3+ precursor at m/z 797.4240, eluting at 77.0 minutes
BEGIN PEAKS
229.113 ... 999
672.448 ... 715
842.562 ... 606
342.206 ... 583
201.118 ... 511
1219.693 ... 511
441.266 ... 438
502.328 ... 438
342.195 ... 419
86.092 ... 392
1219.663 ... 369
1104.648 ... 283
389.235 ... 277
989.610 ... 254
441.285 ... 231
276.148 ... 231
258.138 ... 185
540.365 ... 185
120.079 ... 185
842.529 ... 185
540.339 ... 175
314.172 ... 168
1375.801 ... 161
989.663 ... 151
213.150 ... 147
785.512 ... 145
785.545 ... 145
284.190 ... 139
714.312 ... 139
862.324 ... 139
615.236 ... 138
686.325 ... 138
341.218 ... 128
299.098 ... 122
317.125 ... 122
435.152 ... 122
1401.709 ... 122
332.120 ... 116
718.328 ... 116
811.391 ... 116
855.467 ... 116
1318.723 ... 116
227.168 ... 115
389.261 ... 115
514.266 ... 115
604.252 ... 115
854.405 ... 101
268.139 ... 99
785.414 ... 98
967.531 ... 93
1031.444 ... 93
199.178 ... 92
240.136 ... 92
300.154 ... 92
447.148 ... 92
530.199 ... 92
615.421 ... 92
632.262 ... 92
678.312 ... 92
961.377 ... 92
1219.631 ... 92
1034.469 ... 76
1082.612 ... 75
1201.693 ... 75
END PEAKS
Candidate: DLIVVSNNC[Carbamidomethyl]GVDDFGLGILLEK
ID confidence: 99%
Modifications: carbamidomethylation on C9; Molecular formula: C105H172N26O35S; Calculated mass: 2389.2199 Da; Mass error: +12.6 ppm; Cleavages seen: 12 of 21; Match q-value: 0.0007; Neutral mass: 2389.250 Da; Residues whose order the peaks leave open: D1-I3, S6-N8, C9-G10, L16-I18, L20-K22
Interpreted peaks: 342.206 b3, 441.266 b4, 502.328 y4, 1219.663 y11, 1104.648 y10, 389.235 y3, 989.610 y9, 120.079 immonium F, 842.529 y8, 540.339 b5, 785.512 y7, 341.218 internal-GLGI, 435.152 internal-DDFG, 855.467 b8, 1318.723 y12

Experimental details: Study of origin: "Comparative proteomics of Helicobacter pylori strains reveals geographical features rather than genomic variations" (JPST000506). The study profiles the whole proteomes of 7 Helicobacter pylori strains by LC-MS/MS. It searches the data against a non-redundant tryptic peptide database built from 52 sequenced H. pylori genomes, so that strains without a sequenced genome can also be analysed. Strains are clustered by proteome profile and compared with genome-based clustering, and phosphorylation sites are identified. Experimental condition: organism: Helicobacter pylori. Cleavage enzyme: trypsin.